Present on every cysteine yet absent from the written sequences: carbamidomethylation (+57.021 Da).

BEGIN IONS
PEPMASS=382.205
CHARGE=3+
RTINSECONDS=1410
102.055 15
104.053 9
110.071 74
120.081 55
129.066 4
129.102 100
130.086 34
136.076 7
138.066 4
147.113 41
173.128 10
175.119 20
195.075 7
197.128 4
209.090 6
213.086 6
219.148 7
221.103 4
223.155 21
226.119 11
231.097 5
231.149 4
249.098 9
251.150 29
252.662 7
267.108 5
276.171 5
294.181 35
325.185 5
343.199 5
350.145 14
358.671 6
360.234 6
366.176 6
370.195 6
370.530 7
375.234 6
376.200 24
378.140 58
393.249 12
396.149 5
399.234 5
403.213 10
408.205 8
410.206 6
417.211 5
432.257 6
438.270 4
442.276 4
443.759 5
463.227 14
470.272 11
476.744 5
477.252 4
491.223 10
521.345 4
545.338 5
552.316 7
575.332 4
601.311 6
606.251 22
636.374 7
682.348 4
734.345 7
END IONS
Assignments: 147.11 y1; 294.18 y2; 393.25 y3; 197.13 y3(2+); 521.35 y4; 636.37 y5; 375.23 y6(2+); 443.76 y7(2+); 396.15 b3; 129.10 y1-H2O; 130.09 y1-NH3; 276.17 y2-H2O; 252.66 y4-NH3(2+); 378.14 b3-H2O; 491.22 b4-H2O; 606.25 b5-H2O; 734.35 b6-H2O; 417.21 b7-H2O(2+); 102.06 a1; 231.10 a2; 376.20 p-H2O(3+); 223.16 int HI-CO; 249.10 int EH-H2O; 251.15 int HI; 267.11 int EH; 343.20 int DKV; 366.18 int HID; 110.07 H immonium; 120.08 F immonium
Shortlist:
1. EEHIDKVFK	99%
Modified residues: none | Theoretical neutral mass: 1143.5924 Da | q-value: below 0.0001 | Measured neutral mass: 1143.593 Da | Order taken from the database: none

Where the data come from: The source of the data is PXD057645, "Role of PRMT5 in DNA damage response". The sample material stems from Homo sapiens. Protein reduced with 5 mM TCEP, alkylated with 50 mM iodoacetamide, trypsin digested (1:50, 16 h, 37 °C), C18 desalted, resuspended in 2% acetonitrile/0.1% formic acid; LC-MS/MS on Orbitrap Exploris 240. Experimental condition: treatment: untreated. Proteins were proteolysed with trypsin. Fragmentation by HCD; spectra measured on Orbitrap Exploris 240.